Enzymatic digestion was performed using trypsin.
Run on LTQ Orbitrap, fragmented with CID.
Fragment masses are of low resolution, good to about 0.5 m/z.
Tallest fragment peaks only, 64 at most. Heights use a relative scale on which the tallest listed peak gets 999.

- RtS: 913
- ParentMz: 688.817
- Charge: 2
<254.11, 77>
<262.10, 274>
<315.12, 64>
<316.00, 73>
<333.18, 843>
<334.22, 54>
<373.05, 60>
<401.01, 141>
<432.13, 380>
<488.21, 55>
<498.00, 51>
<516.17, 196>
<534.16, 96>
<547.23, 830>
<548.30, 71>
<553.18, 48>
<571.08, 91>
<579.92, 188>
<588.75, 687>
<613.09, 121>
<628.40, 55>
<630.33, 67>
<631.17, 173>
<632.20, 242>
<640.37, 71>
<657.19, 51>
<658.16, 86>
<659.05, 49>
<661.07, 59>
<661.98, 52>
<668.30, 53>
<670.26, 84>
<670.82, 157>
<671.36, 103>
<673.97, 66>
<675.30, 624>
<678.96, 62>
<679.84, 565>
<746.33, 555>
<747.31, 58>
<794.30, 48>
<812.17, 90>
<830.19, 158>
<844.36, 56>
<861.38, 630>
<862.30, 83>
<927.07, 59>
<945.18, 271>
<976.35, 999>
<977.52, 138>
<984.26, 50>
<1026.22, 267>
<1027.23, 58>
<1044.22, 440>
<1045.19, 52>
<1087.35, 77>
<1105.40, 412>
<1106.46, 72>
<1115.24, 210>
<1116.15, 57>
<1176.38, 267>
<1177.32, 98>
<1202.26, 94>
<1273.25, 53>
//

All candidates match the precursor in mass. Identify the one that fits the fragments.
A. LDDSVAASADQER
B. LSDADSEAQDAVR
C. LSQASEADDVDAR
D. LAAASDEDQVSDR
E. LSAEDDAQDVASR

E, sequence LSAEDDAQDVASR. A count of matched b and y ions gives 6 for A, 6 for B, 5 for C, 4 for D and 21 for E.

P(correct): 99%
Annotation: 254.11 = b3-H2O, 262.10 = y2, 315.12 = y3-H2O, 316.00 = y3-NH3, 333.18 = y3, 373.05 = a4, 401.01 = b4, 432.13 = y4, 488.21 = a5, 498.00 = b5-H2O, 516.17 = b5, 547.23 = y5, 548.30 = y5 isotope, 553.18 = y10++, 579.92 = y11-H2O++, 588.75 = y11++, 613.09 = b6-H2O, 631.17 = b6, 632.20 = y12++, 657.19 = y6-H2O, 658.16 = y6-NH3, 675.30 = y6, 679.84 = precursor-H2O++, 746.33 = y7, 747.31 = y7 isotope, 812.17 = b8-H2O, 830.19 = b8, 844.36 = y8-NH3, 861.38 = y8, 862.30 = y8 isotope, 945.18 = b9, 976.35 = y9, 977.52 = y9 isotope, 1087.35 = y10-H2O, 1105.40 = y10, 1106.46 = y10 isotope, 1176.38 = y11, 1177.32 = y11 isotope